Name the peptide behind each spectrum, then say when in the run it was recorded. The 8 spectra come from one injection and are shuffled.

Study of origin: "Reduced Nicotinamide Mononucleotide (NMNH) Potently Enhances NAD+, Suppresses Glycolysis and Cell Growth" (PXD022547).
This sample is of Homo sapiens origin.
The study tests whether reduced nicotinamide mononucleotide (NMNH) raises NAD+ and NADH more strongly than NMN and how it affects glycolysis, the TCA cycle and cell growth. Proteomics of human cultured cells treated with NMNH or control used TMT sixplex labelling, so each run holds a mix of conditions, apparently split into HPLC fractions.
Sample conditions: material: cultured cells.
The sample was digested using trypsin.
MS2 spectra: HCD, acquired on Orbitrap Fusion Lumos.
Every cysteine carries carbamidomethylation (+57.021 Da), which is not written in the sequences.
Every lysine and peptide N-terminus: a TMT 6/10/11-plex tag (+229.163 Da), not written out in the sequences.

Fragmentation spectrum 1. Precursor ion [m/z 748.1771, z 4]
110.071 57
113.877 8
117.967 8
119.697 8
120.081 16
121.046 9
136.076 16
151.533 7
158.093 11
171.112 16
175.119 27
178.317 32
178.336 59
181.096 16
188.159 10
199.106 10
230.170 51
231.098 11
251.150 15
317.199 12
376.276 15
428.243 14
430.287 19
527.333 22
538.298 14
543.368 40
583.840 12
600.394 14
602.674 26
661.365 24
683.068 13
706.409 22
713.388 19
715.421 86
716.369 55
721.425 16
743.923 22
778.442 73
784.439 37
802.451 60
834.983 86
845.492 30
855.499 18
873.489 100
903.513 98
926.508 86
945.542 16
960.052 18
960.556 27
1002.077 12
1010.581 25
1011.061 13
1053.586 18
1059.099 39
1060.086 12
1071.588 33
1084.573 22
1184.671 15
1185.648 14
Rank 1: SLLGDSAPTLHLNKGTPSQSPVVGR - near certain
Ions assigned: 110.071: Imm-H | 158.093: y1-NH3 | 171.112: internal LG | 175.119: y1 | 181.096: internal PT-H2O | 199.106: internal PT | 230.170: intact tag | 251.150: internal LH | 317.199: b1 | 430.287: b2 | 527.333: y5 | 543.368: b3 | 600.394: b4 | 602.674: y15^3+ | 661.365: b11^2+ | 706.409: y18^3+ | 715.421: b5 | 721.425: y12^2+ | 743.923: precursor-NH3^4+ | 778.442: y13^2+ | 784.439: b6-H2O | 802.451: b6 | 834.983: y14^2+ | 845.492: a7 | 873.489: b7 | 903.513: y15^2+ | 926.508: y9 | 960.052: y16^2+ | 960.556: y16^2+ isotope | 1002.077: y17-NH3^2+ | 1010.581: y17^2+ | 1053.586: b9-H2O | 1059.099: y18^2+ | 1071.588: b9 | 1084.573: y11 | 1184.671: b10
Eluted at 57.8 min

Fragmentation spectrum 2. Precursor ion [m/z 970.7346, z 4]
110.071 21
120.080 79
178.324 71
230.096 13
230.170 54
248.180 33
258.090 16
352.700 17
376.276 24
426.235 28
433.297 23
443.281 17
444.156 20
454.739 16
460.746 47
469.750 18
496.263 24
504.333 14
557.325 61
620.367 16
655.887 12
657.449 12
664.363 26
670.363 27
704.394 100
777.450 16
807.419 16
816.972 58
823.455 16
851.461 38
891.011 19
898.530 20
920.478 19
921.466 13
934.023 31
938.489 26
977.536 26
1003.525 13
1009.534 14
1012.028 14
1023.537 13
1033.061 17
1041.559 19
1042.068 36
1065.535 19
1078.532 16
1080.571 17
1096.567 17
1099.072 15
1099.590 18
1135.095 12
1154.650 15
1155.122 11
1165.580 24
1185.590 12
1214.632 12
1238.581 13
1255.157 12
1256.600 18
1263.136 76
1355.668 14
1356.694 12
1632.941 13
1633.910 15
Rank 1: AAANFFSASCVPCADQSSFPKLCQLCAGK - near certain
Ions assigned: 120.080: Imm-F | 230.096: internal PC-CO | 230.170: intact tag | 258.090: internal PC | 376.276: y1 | 433.297: y2 | 443.281: b3 | 444.156: internal PCAD | 504.333: y3 | 557.325: b4 | 664.363: y4 | 704.394: b5 | 777.450: y5 | 816.972: y10^2+ | 851.461: b6 | 920.478: b7-H2O | 921.466: b7-NH3 | 934.023: y12^2+ | 938.489: b7 | 977.536: y13^2+ | 1009.534: b8 | 1033.061: y14-NH3^2+ | 1041.559: y14^2+ | 1042.068: y14^2+ isotope | 1065.535: y7 | 1096.567: b9 | 1099.072: y15^2+ | 1214.632: y17^2+ | 1238.581: b10-H2O | 1256.600: b10 | 1263.136: y18^2+ | 1355.668: b11 | 1632.941: y10
Eluted at 83.5 min

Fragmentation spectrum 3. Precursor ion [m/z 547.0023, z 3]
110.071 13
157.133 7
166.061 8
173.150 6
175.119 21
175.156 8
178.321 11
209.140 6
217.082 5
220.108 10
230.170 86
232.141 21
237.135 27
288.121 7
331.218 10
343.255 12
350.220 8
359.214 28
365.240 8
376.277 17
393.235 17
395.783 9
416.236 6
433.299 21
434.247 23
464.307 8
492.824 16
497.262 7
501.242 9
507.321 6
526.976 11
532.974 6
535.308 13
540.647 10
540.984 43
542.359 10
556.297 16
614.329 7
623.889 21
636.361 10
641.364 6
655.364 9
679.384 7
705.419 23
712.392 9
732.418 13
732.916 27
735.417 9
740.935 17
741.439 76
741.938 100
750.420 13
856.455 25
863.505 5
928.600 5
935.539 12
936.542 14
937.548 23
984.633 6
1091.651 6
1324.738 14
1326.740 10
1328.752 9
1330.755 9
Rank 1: YYVGHKGK - near certain
Ions assigned: 110.071: Imm-H | 230.170: intact tag | 365.240: a1 | 376.277: y1 | 393.235: b1 | 395.783: y3^2+ | 433.299: y2 | 464.307: y4^2+ | 492.824: y5^2+ | 542.359: y6^2+ | 556.297: b2 | 623.889: y7^2+ | 655.364: b3 | 712.392: b4 | 984.633: y5
Eluted at 27.6 min

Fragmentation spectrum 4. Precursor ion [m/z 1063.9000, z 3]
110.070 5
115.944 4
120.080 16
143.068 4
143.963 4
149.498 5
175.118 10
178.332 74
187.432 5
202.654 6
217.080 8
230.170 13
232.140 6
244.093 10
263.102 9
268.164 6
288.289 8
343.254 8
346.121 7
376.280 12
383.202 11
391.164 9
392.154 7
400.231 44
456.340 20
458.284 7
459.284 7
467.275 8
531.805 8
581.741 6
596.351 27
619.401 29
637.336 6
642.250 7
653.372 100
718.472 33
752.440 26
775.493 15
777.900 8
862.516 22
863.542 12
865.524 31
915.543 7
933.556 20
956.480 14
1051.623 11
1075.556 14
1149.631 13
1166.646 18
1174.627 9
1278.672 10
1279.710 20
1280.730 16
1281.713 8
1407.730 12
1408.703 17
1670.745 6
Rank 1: IIYVGSAESEEFDQILDSVLVGPVPAGR - near certain
Ions assigned: 120.080: Imm-F | 175.118: y1 | 217.080: internal ES | 230.170: intact tag | 232.140: y2 | 244.093: internal DQ | 263.102: internal FD | 268.164: internal VPA | 343.254: b1 | 383.202: y4-NH3 | 391.164: internal FDQ | 400.231: y4 | 456.340: b2 | 596.351: y6 | 619.401: b3 | 653.372: y7 | 718.472: b4 | 752.440: y8 | 775.493: b5 | 862.516: b6 | 865.524: y9 | 915.543: b7-H2O | 933.556: b7 | 1051.623: y11 | 1149.631: b9 | 1166.646: y12 | 1278.672: b10 | 1407.730: b11
Eluted at 108.4 min

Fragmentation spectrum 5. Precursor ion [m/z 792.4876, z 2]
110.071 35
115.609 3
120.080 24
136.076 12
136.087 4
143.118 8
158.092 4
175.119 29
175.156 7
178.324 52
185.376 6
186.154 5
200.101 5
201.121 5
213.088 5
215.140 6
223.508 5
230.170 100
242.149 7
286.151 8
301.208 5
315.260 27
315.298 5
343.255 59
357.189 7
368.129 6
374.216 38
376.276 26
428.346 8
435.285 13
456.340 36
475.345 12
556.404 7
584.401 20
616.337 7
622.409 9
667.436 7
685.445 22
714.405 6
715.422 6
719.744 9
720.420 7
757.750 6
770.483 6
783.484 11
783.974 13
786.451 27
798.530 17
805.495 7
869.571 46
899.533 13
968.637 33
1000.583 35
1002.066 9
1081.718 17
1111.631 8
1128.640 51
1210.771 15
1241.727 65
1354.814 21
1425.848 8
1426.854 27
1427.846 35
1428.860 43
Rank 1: LLQTIAVLEAQR - near certain
Ions assigned: 158.092: y1-NH3 | 175.119: y1 | 215.140: internal TI | 230.170: intact tag | 242.149: internal LQ | 286.151: y2-NH3 | 315.260: a1 | 343.255: b1 | 357.189: y3-NH3 | 374.216: y3 | 428.346: a2 | 456.340: b2 | 556.404: a3 | 584.401: b3 | 616.337: y5 | 667.436: b4-H2O | 685.445: b4 | 783.484: precursor-H2O^2+ | 783.974: precursor-NH3^2+ | 786.451: y7 | 798.530: b5 | 869.571: b6 | 899.533: y8 | 968.637: b7 | 1000.583: y9 | 1081.718: b8 | 1128.640: y10 | 1210.771: b9 | 1241.727: y11
Eluted at 87.6 min

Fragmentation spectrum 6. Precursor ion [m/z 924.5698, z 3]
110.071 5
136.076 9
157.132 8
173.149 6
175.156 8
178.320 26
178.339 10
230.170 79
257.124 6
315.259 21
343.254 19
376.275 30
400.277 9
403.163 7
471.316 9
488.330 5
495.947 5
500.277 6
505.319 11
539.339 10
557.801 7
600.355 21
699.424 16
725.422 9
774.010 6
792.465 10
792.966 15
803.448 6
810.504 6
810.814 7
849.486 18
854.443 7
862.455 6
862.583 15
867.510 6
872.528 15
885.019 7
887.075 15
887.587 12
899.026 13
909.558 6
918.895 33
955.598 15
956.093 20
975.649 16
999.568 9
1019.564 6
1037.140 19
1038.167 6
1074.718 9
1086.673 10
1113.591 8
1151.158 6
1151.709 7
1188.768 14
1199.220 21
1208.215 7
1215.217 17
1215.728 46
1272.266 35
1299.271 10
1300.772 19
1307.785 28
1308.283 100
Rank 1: IGAEVYHNLKNVIKEK - near certain
Ions assigned: 110.071: Imm-H | 136.076: Imm-Y | 230.170: intact tag | 315.259: a1 | 343.254: b1 | 376.275: y1 | 400.277: b2 | 471.316: b3 | 488.330: y4^2+ | 500.277: b7^2+ | 505.319: y2 | 600.355: b4 | 699.424: b5 | 792.465: b10^2+ | 792.966: b10^2+ isotope | 849.486: b11^2+ | 862.583: y3 | 887.075: y9^2+ | 899.026: b12^2+ | 918.895: precursor-NH3^3+ | 955.598: y10^2+ | 956.093: y10^2+ isotope | 975.649: y4 | 1037.140: y11^2+ | 1074.718: y5 | 1086.673: y12^2+ | 1113.591: b8 | 1188.768: y6 | 1215.217: y15^2+ | 1215.728: y15^2+ isotope
Eluted at 64.5 min

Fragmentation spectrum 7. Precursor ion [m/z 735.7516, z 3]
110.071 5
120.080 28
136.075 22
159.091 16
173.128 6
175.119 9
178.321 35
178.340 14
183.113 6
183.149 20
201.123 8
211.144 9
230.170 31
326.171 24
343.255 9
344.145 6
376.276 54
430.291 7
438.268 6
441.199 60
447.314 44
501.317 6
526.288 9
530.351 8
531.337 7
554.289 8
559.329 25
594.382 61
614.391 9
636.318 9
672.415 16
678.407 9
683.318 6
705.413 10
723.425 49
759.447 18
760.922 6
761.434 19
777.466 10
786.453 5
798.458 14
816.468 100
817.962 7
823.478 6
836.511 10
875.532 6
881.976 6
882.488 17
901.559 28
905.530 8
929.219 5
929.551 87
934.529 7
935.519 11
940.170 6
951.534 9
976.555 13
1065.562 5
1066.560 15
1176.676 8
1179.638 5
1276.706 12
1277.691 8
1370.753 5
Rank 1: LSEISGIPLDDIEFAK - near certain
Ions assigned: 120.080: Imm-F | 173.128: internal IS-CO | 183.113: internal IS-H2O | 183.149: internal IP-CO | 201.123: internal IS | 211.144: internal IP | 230.170: intact tag | 326.171: internal PLD | 343.255: b1 | 344.145: internal LDD | 376.276: y1 | 430.291: b2 | 441.199: internal PLDD | 447.314: y2 | 531.337: a3 | 559.329: b3 | 594.382: y3 | 672.415: b4 | 705.413: y4-H2O | 723.425: y4 | 759.447: b5 | 798.458: b6-H2O | 816.468: b6 | 836.511: y5 | 901.559: a7 | 929.551: b7 | 951.534: y6 | 1066.560: y7 | 1179.638: y8 | 1276.706: y9
Eluted at 97.4 min

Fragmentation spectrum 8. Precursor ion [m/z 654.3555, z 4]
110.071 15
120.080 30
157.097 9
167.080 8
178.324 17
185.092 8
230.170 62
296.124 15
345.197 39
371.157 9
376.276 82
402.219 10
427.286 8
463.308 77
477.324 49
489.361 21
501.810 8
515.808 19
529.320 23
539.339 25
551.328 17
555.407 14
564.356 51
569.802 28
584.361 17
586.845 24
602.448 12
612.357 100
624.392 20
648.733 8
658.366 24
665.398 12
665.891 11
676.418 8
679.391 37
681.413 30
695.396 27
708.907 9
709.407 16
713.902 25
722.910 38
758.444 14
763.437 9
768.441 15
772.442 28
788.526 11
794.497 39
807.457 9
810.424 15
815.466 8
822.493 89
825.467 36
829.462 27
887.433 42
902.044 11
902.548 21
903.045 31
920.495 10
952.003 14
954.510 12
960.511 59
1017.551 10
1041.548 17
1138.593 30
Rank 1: EGLENDLKSVNFDMTSK - near certain
Ions assigned: 120.080: Imm-F | 230.170: intact tag | 376.276: y1 | 463.308: y2 | 529.320: b3 | 564.356: y3 | 658.366: b4 | 679.391: b8^2+ | 695.396: y4 | 713.902: b9-H2O^2+ | 722.910: b9^2+ | 763.437: b10-H2O^2+ | 772.442: b10^2+ | 810.424: y5 | 829.462: b11^2+ | 887.433: b6 | 952.003: b13-NH3^2+ | 960.511: b13^2+
Eluted at 70.9 min